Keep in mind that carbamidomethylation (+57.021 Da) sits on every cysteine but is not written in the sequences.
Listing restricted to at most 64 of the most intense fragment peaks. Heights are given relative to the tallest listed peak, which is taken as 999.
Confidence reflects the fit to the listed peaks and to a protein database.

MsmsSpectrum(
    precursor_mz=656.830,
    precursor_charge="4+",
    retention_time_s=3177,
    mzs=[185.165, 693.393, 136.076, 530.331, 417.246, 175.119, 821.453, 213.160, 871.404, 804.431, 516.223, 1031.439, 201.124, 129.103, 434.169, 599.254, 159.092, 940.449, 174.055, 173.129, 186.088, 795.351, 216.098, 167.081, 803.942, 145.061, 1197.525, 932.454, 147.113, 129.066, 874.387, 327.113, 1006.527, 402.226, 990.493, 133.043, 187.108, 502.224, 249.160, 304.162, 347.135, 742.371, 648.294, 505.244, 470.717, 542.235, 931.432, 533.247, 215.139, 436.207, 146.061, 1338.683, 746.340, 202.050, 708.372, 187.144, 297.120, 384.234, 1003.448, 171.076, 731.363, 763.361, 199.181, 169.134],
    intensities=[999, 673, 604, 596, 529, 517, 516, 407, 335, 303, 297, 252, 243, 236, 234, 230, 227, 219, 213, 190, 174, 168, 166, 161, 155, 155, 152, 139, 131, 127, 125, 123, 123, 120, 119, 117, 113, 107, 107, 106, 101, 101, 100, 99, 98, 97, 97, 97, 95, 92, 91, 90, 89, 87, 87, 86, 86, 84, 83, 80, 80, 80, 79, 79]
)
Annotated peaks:
175.119  y1
304.162  y2
417.246  y3
530.331  y4
693.393  y5
821.453  y6
1006.527  y8
1338.683  y11
213.160  b2
804.431  y6-NH3
402.226  y6-H2O++
185.165  a2
129.066  int(GA)
145.061  int(SG)
173.129  int(LS-CO)
186.088  int(QG)
201.124  int(LS)
216.098  int(SGA)
347.135  int(GAW(diox))
434.169  int(SGAW(diox))
136.076  imm(Y)
159.092  imm(W)
Peptide matches:
- VLSGAW(diox)VGFEHAGFQGQQYILER, probability 0.35
Neutral mass: 2623.291 Da

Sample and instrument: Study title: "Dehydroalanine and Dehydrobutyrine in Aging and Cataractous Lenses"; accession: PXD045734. The specimen is from Homo sapiens. The protease here was trypsin. Instrument and fragmentation method: Q Exactive, HCD.